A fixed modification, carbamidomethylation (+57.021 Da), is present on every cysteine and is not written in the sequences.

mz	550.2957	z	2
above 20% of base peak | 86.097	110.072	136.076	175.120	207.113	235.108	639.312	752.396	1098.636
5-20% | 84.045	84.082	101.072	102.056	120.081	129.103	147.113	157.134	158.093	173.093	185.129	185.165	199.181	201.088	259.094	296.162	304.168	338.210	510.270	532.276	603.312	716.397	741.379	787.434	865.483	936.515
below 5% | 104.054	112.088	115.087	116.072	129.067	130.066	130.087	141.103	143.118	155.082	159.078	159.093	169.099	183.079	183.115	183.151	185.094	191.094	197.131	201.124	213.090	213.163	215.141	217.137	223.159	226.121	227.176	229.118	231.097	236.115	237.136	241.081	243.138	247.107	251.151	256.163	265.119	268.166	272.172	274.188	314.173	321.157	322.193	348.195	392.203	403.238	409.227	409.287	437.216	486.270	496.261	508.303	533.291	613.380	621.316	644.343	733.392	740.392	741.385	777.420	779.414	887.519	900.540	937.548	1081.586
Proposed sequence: YAIIETAYR
Posterior probability: 0.90
Next best: none
Chemical formula: C51H78N12O15
Share of listed intensity explained: 50%
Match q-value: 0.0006
Protein: Tyrocidine synthase 1 (tycA, A0ABY3ZDH1)
Species: Streptomyces rimosus
Measured neutral mass: 1098.577 Da
Residues the ladder does not order: A7-Y8
Annotation: 86.097 [imm(L/I)]; 136.076 [imm(Y)]; 752.396 [y_6]; 175.120 [y_1]; 235.108 [b_2]; 639.312 [y_5]; 207.113 [a_2]; 865.483 [y_7]; 510.270 [y_4]; 102.056 [imm(E)]; 199.181 [int(II-CO)]; 157.134 [int(AI-CO)]; 185.129 [int(AI)]; 84.045 [imm(E-H2O)]; 173.093 [int(TA)]; 936.515 [y_8]; 158.093 [y_1-NH3]; 321.157 [y_2-NH3]; 348.195 [b_3]; 155.082 [int(TA-H2O)]; 112.088 [imm(R-NH3)]; 227.176 [int(II)]; 409.227 [y_3]; 231.097 [int(ET)]; 213.090 [int(ET-H2O)]

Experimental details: Organism(s): Streptomyces rimosus subsp. rimosus. Enzyme used for proteolysis: trypsin. The mass spectrometer was Q Exactive HF. Fragments with a clear isotope pattern were recalculated as singly charged ions.